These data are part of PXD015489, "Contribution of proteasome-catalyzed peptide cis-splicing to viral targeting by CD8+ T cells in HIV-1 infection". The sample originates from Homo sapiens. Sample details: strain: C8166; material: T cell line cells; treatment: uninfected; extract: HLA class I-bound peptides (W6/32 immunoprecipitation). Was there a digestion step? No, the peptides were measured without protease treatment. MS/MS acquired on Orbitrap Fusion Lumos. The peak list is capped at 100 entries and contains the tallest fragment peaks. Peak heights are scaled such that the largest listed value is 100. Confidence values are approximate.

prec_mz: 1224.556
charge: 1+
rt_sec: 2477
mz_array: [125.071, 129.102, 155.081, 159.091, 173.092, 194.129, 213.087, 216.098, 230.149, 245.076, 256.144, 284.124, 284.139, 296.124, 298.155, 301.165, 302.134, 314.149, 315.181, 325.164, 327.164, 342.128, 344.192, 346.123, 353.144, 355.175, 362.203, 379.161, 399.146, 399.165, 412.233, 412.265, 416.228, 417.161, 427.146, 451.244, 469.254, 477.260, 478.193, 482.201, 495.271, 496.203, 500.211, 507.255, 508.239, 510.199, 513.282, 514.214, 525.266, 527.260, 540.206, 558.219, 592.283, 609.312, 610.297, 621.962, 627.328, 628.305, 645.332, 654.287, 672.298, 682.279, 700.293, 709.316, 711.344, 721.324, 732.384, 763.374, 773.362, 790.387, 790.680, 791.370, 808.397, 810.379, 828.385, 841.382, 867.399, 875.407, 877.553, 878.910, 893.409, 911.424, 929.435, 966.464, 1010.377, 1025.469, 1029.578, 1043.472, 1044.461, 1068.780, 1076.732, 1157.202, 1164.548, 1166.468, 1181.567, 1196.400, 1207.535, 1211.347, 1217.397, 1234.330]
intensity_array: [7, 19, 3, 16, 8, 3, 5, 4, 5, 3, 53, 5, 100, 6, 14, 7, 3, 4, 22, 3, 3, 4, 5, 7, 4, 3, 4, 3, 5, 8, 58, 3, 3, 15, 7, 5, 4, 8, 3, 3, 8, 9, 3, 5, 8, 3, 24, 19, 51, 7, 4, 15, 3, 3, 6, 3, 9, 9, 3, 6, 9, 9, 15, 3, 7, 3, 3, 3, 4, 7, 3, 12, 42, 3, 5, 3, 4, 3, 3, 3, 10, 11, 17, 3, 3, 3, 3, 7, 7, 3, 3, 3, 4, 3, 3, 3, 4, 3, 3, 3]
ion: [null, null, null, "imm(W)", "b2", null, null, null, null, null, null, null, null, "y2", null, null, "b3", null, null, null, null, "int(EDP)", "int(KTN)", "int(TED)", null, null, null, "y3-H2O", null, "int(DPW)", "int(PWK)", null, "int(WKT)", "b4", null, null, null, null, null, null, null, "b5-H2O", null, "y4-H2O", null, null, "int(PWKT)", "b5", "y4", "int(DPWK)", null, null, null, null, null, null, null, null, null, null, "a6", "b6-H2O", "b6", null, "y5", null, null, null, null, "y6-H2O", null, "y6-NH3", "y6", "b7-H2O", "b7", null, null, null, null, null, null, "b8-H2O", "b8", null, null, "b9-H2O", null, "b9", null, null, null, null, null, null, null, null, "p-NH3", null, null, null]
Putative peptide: ATEDPWKTNY [confident, 99%]
Modifications: none | Elemental formula: C55H77N13O19 | Calculated mass: 1223.5459 Da | Matched intensity: 46% | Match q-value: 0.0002 | Taxon: Homo sapiens | Precursor neutral mass: 1223.549 Da | Stretches of unproven order: A1-T2